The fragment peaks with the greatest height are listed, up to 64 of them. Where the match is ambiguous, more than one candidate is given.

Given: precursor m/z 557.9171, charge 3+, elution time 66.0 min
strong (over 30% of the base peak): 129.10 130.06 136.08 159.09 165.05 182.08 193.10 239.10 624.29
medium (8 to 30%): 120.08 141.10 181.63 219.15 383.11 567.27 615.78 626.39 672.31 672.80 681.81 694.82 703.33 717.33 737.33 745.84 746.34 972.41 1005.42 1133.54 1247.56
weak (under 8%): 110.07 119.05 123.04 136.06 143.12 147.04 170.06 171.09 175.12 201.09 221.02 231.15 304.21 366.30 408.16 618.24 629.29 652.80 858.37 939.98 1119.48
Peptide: KFDDEIRNDNWGY (0.90)
Mods: none; Mass error: -1.8 ppm; Share of listed intensity explained: 51%; Backbone bonds with an ion: 4 of 12; Protein match: ATP synthase subunit d, mitochondrial (At3g52300, Q9FT52); Protein positions: 156-168; Measured neutral mass: 1670.729 Da
Peak identities:
- 182.08: y1
- 239.10: y2
- 567.27: b9^2
- 1247.56: b10
- 624.29: b10^2
- 717.33: b11^2
- 745.84: b12^2
- 618.24: b5-NH3
- 615.78: b10-NH3^2
- 737.33: b12-NH3^2
- 120.08: imm F
- 136.08: imm Y
- 159.09: imm W
- 746.34: b12^2+i

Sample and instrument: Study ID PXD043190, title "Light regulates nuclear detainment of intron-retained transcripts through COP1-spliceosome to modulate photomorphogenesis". Sampled organism(s): Arabidopsis thaliana. Conditions of this sample: genotype: DCS3 overexpression (HA tag); treatment: immunoprecipitation bait DCS3 (HA tag). Protease for the digest: trypsin. Instrument and fragmentation method: Orbitrap Fusion, HCD.